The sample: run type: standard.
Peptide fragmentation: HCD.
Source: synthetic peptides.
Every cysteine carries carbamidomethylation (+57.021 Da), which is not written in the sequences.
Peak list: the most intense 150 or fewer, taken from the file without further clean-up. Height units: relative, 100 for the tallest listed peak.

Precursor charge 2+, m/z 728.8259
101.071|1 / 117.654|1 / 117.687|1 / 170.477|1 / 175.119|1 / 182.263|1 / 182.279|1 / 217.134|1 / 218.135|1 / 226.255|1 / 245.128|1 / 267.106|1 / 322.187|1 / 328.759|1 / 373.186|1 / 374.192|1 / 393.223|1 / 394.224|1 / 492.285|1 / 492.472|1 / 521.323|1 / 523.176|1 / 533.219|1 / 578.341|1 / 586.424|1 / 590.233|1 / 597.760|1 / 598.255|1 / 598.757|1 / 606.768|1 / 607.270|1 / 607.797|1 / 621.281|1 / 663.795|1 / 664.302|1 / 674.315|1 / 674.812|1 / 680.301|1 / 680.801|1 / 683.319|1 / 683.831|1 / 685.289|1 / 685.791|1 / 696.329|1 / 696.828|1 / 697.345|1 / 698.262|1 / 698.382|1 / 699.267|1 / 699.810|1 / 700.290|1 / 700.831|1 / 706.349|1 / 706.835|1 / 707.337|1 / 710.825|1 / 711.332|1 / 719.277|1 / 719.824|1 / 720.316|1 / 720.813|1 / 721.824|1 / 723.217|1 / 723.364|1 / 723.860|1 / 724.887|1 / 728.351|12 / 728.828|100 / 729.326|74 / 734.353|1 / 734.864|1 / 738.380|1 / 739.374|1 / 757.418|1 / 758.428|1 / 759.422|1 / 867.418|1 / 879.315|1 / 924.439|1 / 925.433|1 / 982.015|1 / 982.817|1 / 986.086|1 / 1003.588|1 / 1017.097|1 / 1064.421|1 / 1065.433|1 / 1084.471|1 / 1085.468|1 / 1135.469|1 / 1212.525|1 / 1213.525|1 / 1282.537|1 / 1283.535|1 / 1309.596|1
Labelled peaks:
101.071: imm(Q)
175.119: y(1)
217.134: a(2)
218.135: a(2) 13C
245.128: b(2)
322.187: y(2)
373.186: b(3)
374.192: b(3) 13C
393.223: y(3)
394.224: y(3) 13C
521.323: y(4)
533.219: b(4)
578.341: y(5)
590.233: b(5)
597.760: y(10)-H2O++
598.255: y(10)-NH3++
598.757: y(10)-NH3++ 13C
606.768: y(10)++
607.270: y(10)++ 13C
680.301: y(11)++
680.801: y(11)++ 13C
719.277: b(6)
719.824: precursor-H2O++
720.316: precursor-NH3++
720.813: precursor-NH3++ 13C
728.828: precursor++
729.326: precursor++ 13C
738.380: y(6)
867.418: y(7)
879.315: b(7)
924.439: y(8)
1064.421: b(9)
1065.433: b(9) 13C
1084.471: y(9)
1085.468: y(9) 13C
1135.469: b(10)
1212.525: y(10)
1213.525: y(10) 13C
1282.537: b(11)
1283.535: b(11) 13C
Rank 1: PFQCGECGKAFR
Est. probability: 99%
Chemical formula: C62H93N19O18S2 | Theoretical neutral mass: 1455.6387 Da | Share of listed intensity explained: 92%